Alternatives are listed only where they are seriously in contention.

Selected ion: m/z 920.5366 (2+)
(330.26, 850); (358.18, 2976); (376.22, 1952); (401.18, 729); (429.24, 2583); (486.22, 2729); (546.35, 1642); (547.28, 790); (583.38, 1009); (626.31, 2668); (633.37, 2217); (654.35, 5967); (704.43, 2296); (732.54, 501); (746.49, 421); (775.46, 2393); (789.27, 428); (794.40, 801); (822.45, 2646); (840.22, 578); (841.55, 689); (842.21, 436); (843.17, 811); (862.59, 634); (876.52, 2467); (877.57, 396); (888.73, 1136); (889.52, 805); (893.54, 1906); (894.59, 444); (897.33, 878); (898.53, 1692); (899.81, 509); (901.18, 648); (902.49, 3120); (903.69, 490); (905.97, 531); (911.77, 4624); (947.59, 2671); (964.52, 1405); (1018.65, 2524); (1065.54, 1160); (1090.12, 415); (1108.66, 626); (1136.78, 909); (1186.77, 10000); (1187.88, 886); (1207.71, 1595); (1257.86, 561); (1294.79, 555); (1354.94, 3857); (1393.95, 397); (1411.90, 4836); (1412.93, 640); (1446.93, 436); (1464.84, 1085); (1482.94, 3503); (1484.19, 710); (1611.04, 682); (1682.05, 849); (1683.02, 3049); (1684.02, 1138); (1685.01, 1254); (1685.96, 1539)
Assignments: 376.22 y1, 546.35 y2, 633.37 y3, 704.43 y4, 775.46 y5, 876.52 y6, 947.59 y7, 1018.65 y8, 1186.77 y10, 1257.86 y11, 1354.94 y12, 1411.90 y13, 1482.94 y14, 358.18 b1, 429.24 b2, 486.22 b3, 583.38 b4, 654.35 b5, 822.45 b7, 893.54 b8, 964.52 b9, 1065.54 b10, 1207.71 b12, 1294.79 b13, 330.26 a1, 401.18 a2, 626.31 a5, 1108.66 a11, 1464.84 b14 or y14-H2O, 911.77 parent-H2O^2, 547.28 y2 iso1, 877.57 y6 iso1, 894.59 b8 iso1, 1187.88 y10 iso1, 1412.93 y13 iso1
Candidates:
  [TMT6plex]-QAGPAPAAATAASK[Acetyl]K[TMT6plex] | confident
PTMs: a TMT 6/10/11-plex tag on the N-terminus, acetylation on K14 and a TMT 6/10/11-plex tag on K15 | Precursor mass error: -1.8 ppm | Matched intensity: 75% | Protein match: Death-inducer obliterator 1 (DIDO1, Q9BTC0) | Protein's organism: Homo sapiens | Order not shown by the fragments: P6-A7

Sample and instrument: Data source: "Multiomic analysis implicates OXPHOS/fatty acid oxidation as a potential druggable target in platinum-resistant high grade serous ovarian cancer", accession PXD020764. The specimen is from Homo sapiens. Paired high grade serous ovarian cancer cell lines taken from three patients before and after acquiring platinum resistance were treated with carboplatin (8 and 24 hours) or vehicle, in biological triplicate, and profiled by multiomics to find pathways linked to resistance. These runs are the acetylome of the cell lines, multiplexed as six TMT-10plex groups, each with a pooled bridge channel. Sample details: material: cells; health: high grade serous ovarian cancer; extract: acetyl-lysine peptide enrichment (acetylome); multiplexed conditions: cell line pairs (platinum-sensitive and resistant), carboplatin 8 h, 24 h or vehicle, plus bridge channel. Protease: trypsin. MS instrument: Orbitrap Fusion | fragmentation: CID. Fragment m/z values are accurate only to about 0.5.